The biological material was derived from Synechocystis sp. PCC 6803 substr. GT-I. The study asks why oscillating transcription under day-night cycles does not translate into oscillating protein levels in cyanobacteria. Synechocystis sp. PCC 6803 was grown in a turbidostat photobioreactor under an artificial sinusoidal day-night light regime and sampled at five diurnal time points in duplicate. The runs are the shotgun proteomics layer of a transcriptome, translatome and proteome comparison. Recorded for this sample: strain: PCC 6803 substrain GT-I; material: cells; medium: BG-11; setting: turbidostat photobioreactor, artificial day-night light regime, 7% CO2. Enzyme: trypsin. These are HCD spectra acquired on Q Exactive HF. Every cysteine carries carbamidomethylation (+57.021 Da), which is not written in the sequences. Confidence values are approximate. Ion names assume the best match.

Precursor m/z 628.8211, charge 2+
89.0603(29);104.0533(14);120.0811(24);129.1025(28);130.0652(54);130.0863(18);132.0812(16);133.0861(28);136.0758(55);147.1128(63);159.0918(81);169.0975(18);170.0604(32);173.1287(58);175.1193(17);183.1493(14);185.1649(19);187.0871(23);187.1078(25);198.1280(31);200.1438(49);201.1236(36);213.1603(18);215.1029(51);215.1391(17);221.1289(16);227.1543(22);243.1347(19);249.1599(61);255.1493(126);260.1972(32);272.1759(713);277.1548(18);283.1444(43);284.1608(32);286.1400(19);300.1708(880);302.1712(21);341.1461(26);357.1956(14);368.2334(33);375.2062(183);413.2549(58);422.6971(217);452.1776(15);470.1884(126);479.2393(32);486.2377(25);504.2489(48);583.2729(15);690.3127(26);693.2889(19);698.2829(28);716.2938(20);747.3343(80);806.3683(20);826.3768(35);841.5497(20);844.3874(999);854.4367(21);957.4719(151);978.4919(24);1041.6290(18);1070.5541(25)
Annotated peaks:
m/z 104.05: immonium M
m/z 129.10: y1-H2O
m/z 130.09: y1-NH3
m/z 147.11: y1
m/z 159.09: immonium W
m/z 272.18: a2
m/z 300.17: b2
m/z 341.15: internal PGGE
m/z 357.20: y3-H2O
m/z 375.21: y3
m/z 413.25: b3
m/z 422.70: y8++
m/z 470.19: internal PGGEE
m/z 479.24: y9++
m/z 486.24: y4-H2O
m/z 504.25: y4
m/z 690.31: y6
m/z 747.33: y7
m/z 826.38: y8-H2O
m/z 844.39: y8
m/z 957.47: y9
m/z 1070.55: y10
Suggested sequence: WLIPGGEEPMK, 0.99
Modified residues: none
Theoretical neutral mass: 1255.6271 Da
Taxon: Synechocystis sp.
Observed mass: 1255.628 Da
Order taken from the database: G6-E7, P9-M10